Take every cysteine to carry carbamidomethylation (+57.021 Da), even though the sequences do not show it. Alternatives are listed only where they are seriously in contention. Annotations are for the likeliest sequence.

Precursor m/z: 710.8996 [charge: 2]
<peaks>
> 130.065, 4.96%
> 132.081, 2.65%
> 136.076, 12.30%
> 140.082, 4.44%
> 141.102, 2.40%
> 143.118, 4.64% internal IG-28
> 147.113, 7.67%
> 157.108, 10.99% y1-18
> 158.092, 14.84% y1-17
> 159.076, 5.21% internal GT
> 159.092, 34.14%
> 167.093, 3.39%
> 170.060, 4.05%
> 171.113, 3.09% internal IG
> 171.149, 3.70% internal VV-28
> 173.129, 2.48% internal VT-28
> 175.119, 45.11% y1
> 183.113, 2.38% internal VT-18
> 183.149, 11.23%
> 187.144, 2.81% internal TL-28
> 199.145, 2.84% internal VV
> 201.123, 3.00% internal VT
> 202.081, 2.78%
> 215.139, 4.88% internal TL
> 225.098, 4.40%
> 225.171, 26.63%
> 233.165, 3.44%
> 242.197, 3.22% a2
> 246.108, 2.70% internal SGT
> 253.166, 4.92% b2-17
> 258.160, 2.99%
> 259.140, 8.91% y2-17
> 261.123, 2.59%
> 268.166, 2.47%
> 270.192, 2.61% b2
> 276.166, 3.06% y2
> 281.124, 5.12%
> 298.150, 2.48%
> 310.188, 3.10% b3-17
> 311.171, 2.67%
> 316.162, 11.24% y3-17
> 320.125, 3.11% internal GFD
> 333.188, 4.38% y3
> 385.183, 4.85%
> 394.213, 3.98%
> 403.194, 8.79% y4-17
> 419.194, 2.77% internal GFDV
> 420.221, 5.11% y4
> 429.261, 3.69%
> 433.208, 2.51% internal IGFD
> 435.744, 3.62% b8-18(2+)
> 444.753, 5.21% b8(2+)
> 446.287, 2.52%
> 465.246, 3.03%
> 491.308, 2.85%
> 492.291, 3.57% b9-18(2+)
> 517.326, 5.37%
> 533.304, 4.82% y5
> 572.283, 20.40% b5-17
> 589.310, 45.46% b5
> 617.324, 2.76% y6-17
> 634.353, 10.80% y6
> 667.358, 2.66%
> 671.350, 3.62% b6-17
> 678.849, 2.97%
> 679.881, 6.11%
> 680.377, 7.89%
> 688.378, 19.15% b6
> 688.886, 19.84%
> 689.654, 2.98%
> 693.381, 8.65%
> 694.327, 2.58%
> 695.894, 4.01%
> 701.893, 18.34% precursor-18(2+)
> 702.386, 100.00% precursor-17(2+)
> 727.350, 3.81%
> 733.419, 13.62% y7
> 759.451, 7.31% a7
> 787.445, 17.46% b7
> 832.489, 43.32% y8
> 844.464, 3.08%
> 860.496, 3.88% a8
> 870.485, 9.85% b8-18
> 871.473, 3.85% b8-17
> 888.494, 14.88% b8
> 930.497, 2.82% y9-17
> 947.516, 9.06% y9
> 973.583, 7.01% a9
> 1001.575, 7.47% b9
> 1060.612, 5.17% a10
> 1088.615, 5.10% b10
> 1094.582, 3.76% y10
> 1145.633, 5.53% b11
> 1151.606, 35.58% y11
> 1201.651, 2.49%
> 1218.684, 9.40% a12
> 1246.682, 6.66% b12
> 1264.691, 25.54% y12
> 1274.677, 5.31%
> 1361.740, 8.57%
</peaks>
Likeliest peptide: RIGFDVVTLSGTR [confident]
Molecular formula: C62H105N19O19 | Calculated mass: 1419.7834 Da | Matched intensity: 72% | Source protein: Cancer-related nucleoside-triphosphatase (NTPCR, Q9BSD7) | Position in protein: 47-59 | Observed mass: 1419.785 Da | Order not shown by the fragments: none

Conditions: The sample originates from Homo sapiens. Sample conditions: clinical group: histologically normal; time: fetal; material: gut; extract: SDS-PAGE gel protein fractionation; method: gel fractionation, LTQ Orbitrap Velos; fraction: 21. Proteolysis was carried out with trypsin. Dissociation method: HCD.